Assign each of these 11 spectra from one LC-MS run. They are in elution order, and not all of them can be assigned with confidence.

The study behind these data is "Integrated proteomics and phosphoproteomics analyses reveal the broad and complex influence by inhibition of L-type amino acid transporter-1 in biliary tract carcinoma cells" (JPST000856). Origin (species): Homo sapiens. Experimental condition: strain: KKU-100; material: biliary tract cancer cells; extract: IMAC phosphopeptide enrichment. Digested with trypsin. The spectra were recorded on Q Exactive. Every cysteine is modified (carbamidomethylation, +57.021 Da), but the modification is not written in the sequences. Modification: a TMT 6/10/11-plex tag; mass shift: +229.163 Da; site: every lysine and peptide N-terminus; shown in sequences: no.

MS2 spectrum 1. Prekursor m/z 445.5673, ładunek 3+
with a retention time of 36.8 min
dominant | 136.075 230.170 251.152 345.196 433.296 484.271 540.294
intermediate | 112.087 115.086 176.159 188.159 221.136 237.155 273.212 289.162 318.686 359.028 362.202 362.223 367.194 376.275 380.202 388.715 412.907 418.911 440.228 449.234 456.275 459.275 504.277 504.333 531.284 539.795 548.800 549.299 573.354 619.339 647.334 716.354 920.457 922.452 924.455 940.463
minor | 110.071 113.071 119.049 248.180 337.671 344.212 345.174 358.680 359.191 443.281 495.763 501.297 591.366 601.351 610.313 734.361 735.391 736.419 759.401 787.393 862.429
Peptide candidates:
1. DRYS(ph)AGK: very strong
Protein: Probable ATP-dependent RNA helicase DDX5 (DDX5, P17844)
Taxon: Homo sapiens
Neutral mass: 1333.680 Da
Residues the ladder does not order: Y3-S4
Marked peaks: 376.275 y(1); 433.296 y(2); 504.333 y(3); 345.196 b(1); 501.297 b(2); 251.152 b(2)^2; 573.354 y(4)-98; 736.419 y(5)-98; 484.271 b(2)-17; 647.334 b(3)-17; 367.194 b(4)-98^2; 412.907 precursor-98^3; 112.087 imm(R-17); 136.075 imm(Y); 230.170 whole tag

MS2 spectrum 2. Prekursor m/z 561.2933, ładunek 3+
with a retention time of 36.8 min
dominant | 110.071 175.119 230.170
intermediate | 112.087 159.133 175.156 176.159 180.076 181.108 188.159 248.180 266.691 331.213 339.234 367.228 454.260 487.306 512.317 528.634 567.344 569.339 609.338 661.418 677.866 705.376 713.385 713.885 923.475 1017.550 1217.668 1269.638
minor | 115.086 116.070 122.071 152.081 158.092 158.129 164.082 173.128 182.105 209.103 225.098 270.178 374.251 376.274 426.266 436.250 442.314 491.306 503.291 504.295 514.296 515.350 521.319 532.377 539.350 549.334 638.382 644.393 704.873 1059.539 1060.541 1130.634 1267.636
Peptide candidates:
1. HSLAS(ph)TDEKR: moderate
2. HSLAST(ph)DEKR: very weak
Protein: Prolow-density lipoprotein receptor-related protein 1 (LRP1, Q07954)
Taxon: Homo sapiens
Neutral mass: 1680.858 Da
Marked peaks, assuming the first: 175.119 y(1); 532.377 y(2); 266.691 y(2)^2; 661.418 y(3); 331.213 y(3)^2; 367.228 b(1); 454.260 b(2); 567.344 b(3); 638.382 b(4); 158.092 y(1)-17; 515.350 y(2)-17; 644.393 y(3)-17; 1017.550 y(7)-98; 1130.634 y(8)-98; 1217.668 y(9)-98; 609.338 y(9)-98^2; 436.250 b(2)-18; 549.334 b(3)-18; 923.475 b(7)-98; 339.234 a(1); 426.266 a(2); 539.350 a(3); 528.634 precursor-98^3; 487.306 int. EK; 110.071 imm(H); 112.087 imm(R-17); 230.170 whole tag

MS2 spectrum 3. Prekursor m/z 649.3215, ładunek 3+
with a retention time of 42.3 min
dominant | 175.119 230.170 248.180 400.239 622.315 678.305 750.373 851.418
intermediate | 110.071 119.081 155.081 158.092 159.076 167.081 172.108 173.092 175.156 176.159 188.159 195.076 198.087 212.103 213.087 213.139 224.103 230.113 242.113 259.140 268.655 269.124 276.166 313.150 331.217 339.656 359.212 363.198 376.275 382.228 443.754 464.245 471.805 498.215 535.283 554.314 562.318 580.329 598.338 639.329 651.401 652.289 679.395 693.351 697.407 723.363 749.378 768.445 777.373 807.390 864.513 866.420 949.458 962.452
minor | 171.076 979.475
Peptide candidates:
1. TS(ph)PTVATQTGASATSTR: very strong
Protein: Protein FAM117B (FAM117B, Q6P1L5)
Taxon: Homo sapiens
Neutral mass: 1944.943 Da
Residues the ladder does not order: P3-A6
Marked peaks: 175.119 y(1); 276.166 y(2); 363.198 y(3); 464.245 y(4); 535.283 y(5); 622.315 y(6); 693.351 y(7); 750.373 y(8); 851.418 y(9); 979.475 y(10); 331.217 b(1); 498.215 b(2); 866.420 b(6); 158.092 y(1)-17; 259.140 y(2)-17; 962.452 y(10)-17; 400.239 b(2)-98; 598.338 b(4)-98; 678.305 b(4)-18; 697.407 b(5)-98; 777.373 b(5)-18; 768.445 b(6)-98; 949.458 b(7)-18; 155.081 int. AT-18; 159.076 int. TG; 173.092 int. AT; 212.103 int. TQ-18; 230.113 int. TQ; 230.170 whole tag

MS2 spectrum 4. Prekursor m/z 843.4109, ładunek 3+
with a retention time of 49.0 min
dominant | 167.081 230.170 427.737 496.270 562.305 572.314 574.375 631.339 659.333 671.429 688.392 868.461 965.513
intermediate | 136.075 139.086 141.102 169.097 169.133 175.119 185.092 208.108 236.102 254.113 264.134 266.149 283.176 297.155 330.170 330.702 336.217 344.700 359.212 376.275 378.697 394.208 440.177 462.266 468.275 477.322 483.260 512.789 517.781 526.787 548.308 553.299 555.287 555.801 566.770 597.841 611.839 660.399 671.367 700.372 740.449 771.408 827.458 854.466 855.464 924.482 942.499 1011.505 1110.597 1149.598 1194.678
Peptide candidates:
1. RSSQPS(ph)PTAVPASDS(ph)PPTK: very strong
Protein: MAP7 domain-containing protein 1 (MAP7D1, Q3KQU3)
Taxon: Homo sapiens
Neutral mass: 2527.211 Da
Residues the ladder does not order: R1-Q4, P5-S15
Marked peaks: 376.275 y(1); 477.322 y(2); 574.375 y(3); 671.429 y(4); 336.217 y(4)^2; 688.392 b(4); 344.700 b(4)^2; 740.449 y(5)-98; 942.499 y(7)-98; 1110.597 y(9)-98; 555.801 y(9)-98^2; 671.367 b(4)-17; 854.466 b(6)-98; 427.737 b(6)-98^2; 526.787 b(8)-98^2; 566.770 b(8)-18^2; 562.305 b(9)-98^2; 611.839 b(10)-98^2; 660.399 a(4); 230.170 whole tag; 855.464 b(6)-98 M+1

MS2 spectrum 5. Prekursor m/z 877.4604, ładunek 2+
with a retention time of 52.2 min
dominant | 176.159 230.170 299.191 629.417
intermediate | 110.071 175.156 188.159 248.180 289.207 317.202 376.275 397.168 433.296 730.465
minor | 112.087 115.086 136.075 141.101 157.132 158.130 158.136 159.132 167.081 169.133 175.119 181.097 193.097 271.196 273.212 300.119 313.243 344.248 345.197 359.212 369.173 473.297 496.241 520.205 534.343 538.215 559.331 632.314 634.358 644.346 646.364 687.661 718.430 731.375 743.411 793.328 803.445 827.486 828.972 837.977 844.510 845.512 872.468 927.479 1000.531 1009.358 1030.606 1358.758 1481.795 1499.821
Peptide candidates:
1. S(ph)PTESVNTPVGK: very strong
Protein: MAP kinase-activating death domain protein (MADD, Q8WXG6)
Taxon: Homo sapiens
Neutral mass: 1752.906 Da
Residues the ladder does not order: P2-E4, S5-V6, P9-V10
Marked peaks: 376.275 y(1); 433.296 y(2); 629.417 y(4); 730.465 y(5); 844.510 y(6); 1030.606 y(8); 397.168 b(1); 827.486 y(6)-17; 793.328 b(5)-18; 369.173 a(1); 230.170 whole tag

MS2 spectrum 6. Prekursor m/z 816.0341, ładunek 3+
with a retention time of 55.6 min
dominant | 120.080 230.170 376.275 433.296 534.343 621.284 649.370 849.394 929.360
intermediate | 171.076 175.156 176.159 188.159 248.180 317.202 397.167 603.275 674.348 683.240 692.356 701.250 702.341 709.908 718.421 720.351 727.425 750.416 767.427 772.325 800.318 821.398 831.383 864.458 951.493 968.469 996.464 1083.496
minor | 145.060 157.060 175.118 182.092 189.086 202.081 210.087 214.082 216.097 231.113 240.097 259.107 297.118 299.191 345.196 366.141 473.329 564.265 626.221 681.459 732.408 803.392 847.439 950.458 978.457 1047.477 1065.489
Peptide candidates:
1. SCSGVEFSTS(ph)GSSNTDTGK: weak
2. SCSGVEFST(ph)SGSSNTDTGK: very weak
3. SCSGVEFSTSGS(ph)SNTDTGK: very weak
4. SCSGVEFS(ph)TSGSSNTDTGK: very weak
Protein: Non-selective voltage-gated ion channel VDAC2 (VDAC2, P45880)
Taxon: Homo sapiens
Neutral mass: 2445.080 Da
Marked peaks, assuming the first: 376.275 y(1); 433.296 y(2); 534.343 y(3); 649.370 y(4); 750.416 y(5); 864.458 y(6); 951.493 y(7); 317.202 b(1); 564.265 b(3); 621.284 b(4); 720.351 b(5); 849.394 b(6); 996.464 b(7); 1083.496 b(8); 732.408 y(5)-18; 847.439 y(6)-17; 603.275 b(4)-18; 702.341 b(5)-18; 831.383 b(6)-18; 978.457 b(7)-18; 1065.489 b(8)-18; 692.356 a(5); 821.398 a(6); 968.469 a(7); 145.060 int. SG; 171.076 int. ST-18; 189.086 int. ST; 202.081 int. SN; 216.097 int. NT; 120.080 imm(F); 230.170 whole tag

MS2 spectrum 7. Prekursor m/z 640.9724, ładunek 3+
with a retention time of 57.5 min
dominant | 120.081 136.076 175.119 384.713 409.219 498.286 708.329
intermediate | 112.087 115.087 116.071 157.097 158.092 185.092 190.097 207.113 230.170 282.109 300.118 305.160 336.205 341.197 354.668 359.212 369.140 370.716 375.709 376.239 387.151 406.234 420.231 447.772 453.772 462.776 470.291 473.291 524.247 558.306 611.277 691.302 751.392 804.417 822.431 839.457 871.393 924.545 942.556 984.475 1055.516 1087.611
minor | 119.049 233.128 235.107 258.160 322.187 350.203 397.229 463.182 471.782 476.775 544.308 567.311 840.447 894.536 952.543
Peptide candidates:
1. ERPSS(ph)AIYPSDSFR: moderate
2. ERPS(ph)SAIYPSDSFR: very weak
Protein: Rho guanine nucleotide exchange factor 2 (ARHGEF2, Q92974)
Taxon: Homo sapiens
Neutral mass: 1919.895 Da
Marked peaks, assuming the first: 175.119 y(1); 322.187 y(2); 409.219 y(3); 524.247 y(4); 611.277 y(5); 708.329 y(6); 354.668 y(6)^2; 871.393 y(7); 984.475 y(8); 1055.516 y(9); 359.212 b(1); 258.160 b(2)^2; 350.203 b(4)^2; 158.092 y(1)-17; 305.160 y(2)-17; 691.302 y(6)-17; 498.286 b(2)-17; 341.197 b(4)-18^2; 384.713 b(5)-98^2; 839.457 b(6)-98; 420.231 b(6)-98^2; 952.543 b(7)-98; 476.775 b(7)-98^2; 558.306 b(8)-98^2; 157.097 int. PS-28; 185.092 int. PS; 207.113 int. SF-28; 235.107 int. SF; 282.109 int. PSD-18; 300.118 int. PSD; 387.151 int. PSDS; 463.182 int. YPSD; 112.087 imm(R-17); 120.081 imm(F); 136.076 imm(Y); 230.170 whole tag

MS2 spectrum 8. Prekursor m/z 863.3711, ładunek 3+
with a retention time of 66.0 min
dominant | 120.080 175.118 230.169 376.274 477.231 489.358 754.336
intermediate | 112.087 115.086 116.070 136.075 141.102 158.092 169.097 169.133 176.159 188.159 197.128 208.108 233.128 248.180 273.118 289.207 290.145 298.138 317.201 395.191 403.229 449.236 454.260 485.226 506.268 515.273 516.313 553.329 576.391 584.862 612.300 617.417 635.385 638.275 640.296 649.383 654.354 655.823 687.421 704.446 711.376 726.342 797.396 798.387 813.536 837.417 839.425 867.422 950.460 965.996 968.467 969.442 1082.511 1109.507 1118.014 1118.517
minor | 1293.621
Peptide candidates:
1. SCYNLTNPS(ph)DSGRGSS(ph)LLDR: very weak
2. SCYNLTNPS(ph)DSGRGS(ph)SLLDR: very weak
3. SCYNLTNPS(ph)DS(ph)GRGSSLLDR: very weak
4. SCYNLTNPSDSGRGS(ph)S(ph)LLDR: very weak
Neutral mass: 2587.091 Da
Marked peaks, assuming the first: 175.118 y(1); 290.145 y(2); 403.229 y(3); 516.313 y(4); 317.201 b(1); 477.231 b(2); 640.296 b(3); 754.336 b(4); 867.422 b(5); 968.467 b(6); 1082.511 b(7); 158.092 y(1)-17; 273.118 y(2)-17; 1109.507 y(10)-18; 515.273 y(10)-98^2; 950.460 b(6)-18; 289.207 a(1); 449.236 a(2); 612.300 a(3); 726.342 a(4); 839.425 a(5); 112.087 imm(R-17); 136.075 imm(Y); 230.169 whole tag

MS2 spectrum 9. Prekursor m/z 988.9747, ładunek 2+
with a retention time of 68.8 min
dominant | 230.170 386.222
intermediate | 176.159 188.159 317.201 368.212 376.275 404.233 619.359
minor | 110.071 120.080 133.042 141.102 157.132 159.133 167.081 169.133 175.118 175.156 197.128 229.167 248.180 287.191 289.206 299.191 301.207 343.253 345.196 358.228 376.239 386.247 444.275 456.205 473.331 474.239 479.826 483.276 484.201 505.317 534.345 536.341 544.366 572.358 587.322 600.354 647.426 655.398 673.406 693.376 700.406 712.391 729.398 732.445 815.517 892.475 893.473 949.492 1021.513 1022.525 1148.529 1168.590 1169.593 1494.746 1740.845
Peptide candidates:
1. SS(ph)PVEFECINEK: very strong
Protein: Copine-3 (CPNE3, O75131)
Taxon: Homo sapiens
Neutral mass: 1975.935 Da
Residues the ladder does not order: P3-E5
Marked peaks: 376.275 y(1); 505.317 y(2); 619.359 y(3); 732.445 y(4); 892.475 y(5); 1021.513 y(6); 1168.590 y(7); 317.201 b(1); 484.201 b(2); 386.222 b(2)-98; 483.276 b(3)-98; 289.206 a(1); 456.205 a(2); 120.080 imm(F); 133.042 imm(C(cam)); 230.170 whole tag; 893.473 y(5) M+1; 1169.593 y(7) M+1

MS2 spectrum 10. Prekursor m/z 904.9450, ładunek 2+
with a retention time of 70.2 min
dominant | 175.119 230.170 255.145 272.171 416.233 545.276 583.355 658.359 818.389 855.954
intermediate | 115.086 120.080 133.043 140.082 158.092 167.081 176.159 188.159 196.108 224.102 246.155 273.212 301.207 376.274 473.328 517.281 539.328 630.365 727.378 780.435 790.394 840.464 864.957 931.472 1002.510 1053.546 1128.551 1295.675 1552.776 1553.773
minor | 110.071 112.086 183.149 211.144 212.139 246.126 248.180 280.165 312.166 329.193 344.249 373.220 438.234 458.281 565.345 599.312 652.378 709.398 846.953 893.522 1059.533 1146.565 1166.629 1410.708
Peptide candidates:
1. ADEICIAGS(ph)PLTPR: strong
2. ADEICIAGSPLT(ph)PR: very weak
Protein: Retinoblastoma-like protein 2 (RBL2, Q08999)
Taxon: Homo sapiens
Neutral mass: 1807.875 Da
Residues the ladder does not order: P10-L11
Marked peaks, assuming the first: 175.119 y(1); 272.171 y(2); 373.220 y(3); 583.355 y(5); 301.207 b(1); 416.233 b(2); 545.276 b(3); 658.359 b(4); 818.389 b(5); 931.472 b(6); 1002.510 b(7); 1059.533 b(8); 158.092 y(1)-17; 255.145 y(2)-17; 565.345 y(5)-18; 652.378 y(6)-98; 709.398 y(7)-98; 780.435 y(8)-98; 893.522 y(9)-98; 1053.546 y(10)-98; 1166.629 y(11)-98; 1295.675 y(12)-98; 1410.708 y(13)-98; 1128.551 b(9)-98; 273.212 a(1); 517.281 a(3); 630.365 a(4); 790.394 a(5); 855.954 precursor-98^2; 183.149 int. PL-28; 211.144 int. PL; 112.086 imm(R-17); 133.043 imm(C(cam)); 230.170 whole tag

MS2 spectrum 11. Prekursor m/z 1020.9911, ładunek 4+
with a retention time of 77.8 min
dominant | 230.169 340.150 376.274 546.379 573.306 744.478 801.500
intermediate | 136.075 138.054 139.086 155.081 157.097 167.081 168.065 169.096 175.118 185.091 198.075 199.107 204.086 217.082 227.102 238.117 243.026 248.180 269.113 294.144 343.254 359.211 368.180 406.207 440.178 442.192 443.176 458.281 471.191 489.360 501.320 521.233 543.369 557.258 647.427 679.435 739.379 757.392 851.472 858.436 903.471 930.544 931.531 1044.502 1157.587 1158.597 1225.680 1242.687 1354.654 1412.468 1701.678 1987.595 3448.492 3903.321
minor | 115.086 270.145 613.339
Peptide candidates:
1. EVDPSTGELQS(ph)LQM(ox)PESEGPSSLDPSQEGPTGLK: weak
2. EVDPSTGELQSLQM(ox)PES(ph)EGPSSLDPSQEGPTGLK: very weak
3. EVDPSTGELQSLQM(ox)PESEGPS(ph)SLDPSQEGPTGLK: very weak
4. EVDPSTGELQSLQM(ox)PESEGPSS(ph)LDPSQEGPTGLK: very weak
Protein: Sequestosome-1 (SQSTM1, Q13501)
Taxon: Homo sapiens
Neutral mass: 4079.935 Da
Marked peaks, assuming the first: 376.274 y(1); 489.360 y(2); 546.379 y(3); 647.427 y(4); 744.478 y(5); 801.500 y(6); 930.544 y(7); 1242.687 y(10); 359.211 b(1); 458.281 b(2); 573.306 b(3); 757.392 b(5); 858.436 b(6); 1044.502 b(8); 1157.587 b(9); 613.339 y(10)-17^2; 739.379 b(5)-18; 1354.654 b(11)-98; 155.081 int. GP; 157.097 int. PS-28; 167.081 int. PS-18; 185.091 int. PS; 199.107 int. PT; 217.082 int. ES; 227.102 int. PE; 442.192 int. PSQE; 443.176 int. PESE; 230.169 whole tag; 1158.597 b(9) M+1